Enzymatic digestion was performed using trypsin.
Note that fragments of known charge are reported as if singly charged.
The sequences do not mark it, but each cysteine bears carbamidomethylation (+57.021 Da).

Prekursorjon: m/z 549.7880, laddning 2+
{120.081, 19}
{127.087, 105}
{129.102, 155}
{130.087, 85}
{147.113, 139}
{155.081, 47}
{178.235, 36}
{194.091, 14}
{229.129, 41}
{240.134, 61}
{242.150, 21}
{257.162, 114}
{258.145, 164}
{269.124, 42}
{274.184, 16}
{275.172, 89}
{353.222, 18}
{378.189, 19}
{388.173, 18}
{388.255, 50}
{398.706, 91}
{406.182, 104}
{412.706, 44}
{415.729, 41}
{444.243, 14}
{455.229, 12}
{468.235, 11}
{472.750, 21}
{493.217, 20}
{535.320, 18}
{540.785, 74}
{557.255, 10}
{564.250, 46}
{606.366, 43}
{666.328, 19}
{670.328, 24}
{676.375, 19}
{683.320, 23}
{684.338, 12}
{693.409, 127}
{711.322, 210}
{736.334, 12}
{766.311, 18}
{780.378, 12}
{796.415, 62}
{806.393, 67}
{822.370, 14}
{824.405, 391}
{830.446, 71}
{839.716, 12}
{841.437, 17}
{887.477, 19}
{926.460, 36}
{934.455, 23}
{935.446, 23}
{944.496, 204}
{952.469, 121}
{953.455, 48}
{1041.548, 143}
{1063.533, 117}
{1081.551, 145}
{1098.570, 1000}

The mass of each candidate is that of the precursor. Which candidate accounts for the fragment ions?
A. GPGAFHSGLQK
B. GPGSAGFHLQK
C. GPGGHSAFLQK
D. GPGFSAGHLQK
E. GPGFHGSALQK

GPGGHSAFLQK, choice C. b and y ions matched to peaks: 13 for A, 13 for B, 21 for C, 13 for D and 13 for E.

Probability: 0.99
Matched peaks:
120.081 → imm F
127.087 → a2
129.102 → y1-18
130.087 → y1-17
147.113 → y1
155.081 → b2
194.091 → b3-18
242.150 → internal-LQ
257.162 → y2-18
258.145 → y2-17
269.124 → b4
275.172 → y2
378.189 → a5
388.173 → b5-18
388.255 → y3
406.182 → b5
412.706 → b9^2
415.729 → y7^2
444.243 → y8^2
472.750 → y9^2
493.217 → b6
535.320 → y4
540.785 → prec-18^2
564.250 → b7
606.366 → y5
676.375 → y6-17
711.322 → b8
796.415 → a9
806.393 → b9-18
824.405 → b9
830.446 → y7
887.477 → y8
934.455 → b10-18
935.446 → b10-17
944.496 → y9
952.469 → b10
1041.548 → y10
1098.570 → prec